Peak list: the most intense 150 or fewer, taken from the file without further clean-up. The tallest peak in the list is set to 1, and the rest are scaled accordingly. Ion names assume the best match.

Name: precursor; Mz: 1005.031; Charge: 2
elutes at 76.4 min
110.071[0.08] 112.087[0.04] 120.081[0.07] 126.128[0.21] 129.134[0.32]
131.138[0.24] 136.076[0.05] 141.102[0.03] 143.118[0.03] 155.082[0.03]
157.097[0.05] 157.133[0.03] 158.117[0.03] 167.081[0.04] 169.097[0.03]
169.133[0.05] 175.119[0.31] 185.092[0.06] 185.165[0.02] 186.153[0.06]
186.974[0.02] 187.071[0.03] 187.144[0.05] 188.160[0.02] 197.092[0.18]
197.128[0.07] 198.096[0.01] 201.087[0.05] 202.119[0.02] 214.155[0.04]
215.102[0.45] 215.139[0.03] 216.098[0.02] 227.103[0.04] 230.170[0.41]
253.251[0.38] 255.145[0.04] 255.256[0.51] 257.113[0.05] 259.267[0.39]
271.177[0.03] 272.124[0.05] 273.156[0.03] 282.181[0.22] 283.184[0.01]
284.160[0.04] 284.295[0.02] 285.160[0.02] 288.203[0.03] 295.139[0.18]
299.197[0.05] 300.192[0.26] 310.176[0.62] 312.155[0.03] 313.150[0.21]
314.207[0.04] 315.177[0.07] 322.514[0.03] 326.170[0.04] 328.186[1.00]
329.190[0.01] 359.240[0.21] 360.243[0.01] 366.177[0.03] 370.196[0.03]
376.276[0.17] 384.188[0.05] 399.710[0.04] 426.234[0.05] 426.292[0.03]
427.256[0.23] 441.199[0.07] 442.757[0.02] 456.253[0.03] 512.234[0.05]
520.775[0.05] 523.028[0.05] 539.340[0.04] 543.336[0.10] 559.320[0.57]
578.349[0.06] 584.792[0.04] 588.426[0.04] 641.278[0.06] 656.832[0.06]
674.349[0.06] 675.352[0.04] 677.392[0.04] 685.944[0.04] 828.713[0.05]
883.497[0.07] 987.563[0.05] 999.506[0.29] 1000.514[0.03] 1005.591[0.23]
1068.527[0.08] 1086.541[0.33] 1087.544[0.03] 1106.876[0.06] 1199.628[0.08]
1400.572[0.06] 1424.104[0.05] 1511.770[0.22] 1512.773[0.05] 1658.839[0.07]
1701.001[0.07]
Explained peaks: imm R-NH3 = 112.087, reporter = 126.128, reporter = 129.134, reporter = 131.138, internal-AP-CO = 141.102, internal-PS-CO = 157.097, internal-PS-H2O = 167.081, internal-AP = 169.097, internal-PV-CO = 169.133, y1 = 175.119, internal-PS = 185.092, internal-DA = 187.071, internal-TI-CO = 187.144, b2-H2O = 197.092, internal-PV = 197.128, b2-H2O isotope = 198.096, internal-AE = 201.087, b2 = 215.102, internal-TI = 215.139, internal-SQ = 216.098, y2-NH3 = 271.177, internal-AEA = 272.124, internal-SPV = 284.160, y2 = 288.203, internal-PSQ-H2O = 295.139, a3 = 300.192, b3-H2O = 310.176, internal-PSQ = 313.150, internal-TIV = 314.207, internal-PVE = 326.170, b3 = 328.186, b3 isotope = 329.190, y3 = 359.240, y3 isotope = 360.243, internal-APSQ = 384.188, internal-PSQI = 426.234, b4 = 427.256, internal-PVED = 441.199, internal-PVEDA = 512.234, y5 = 559.320, internal-PVEDAE = 641.278, y6 = 674.349, y6 isotope = 675.352, y9 = 999.506, y9 isotope = 1000.514, y10-H2O = 1068.527, y10 = 1086.541, y10 isotope = 1087.544, y11 = 1199.628, y14 = 1511.770, y14 isotope = 1512.773
Peptide call: [Acetyl]-ATIVAPSQISPVEDAEALR, confident, 99%
Molecular formula: C87H145N23O31; Backbone bonds with an ion: 12 of 18; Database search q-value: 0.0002; Protein's organism: Pisum sativum

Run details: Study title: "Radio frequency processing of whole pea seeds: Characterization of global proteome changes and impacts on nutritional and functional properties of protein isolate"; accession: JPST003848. The biological source of the sample is Lathyrus oleraceus subsp. oleraceus. Sample conditions: material: seed protein isolate. Enzymatic digestion was performed using trypsin. Data were collected on Q Exactive.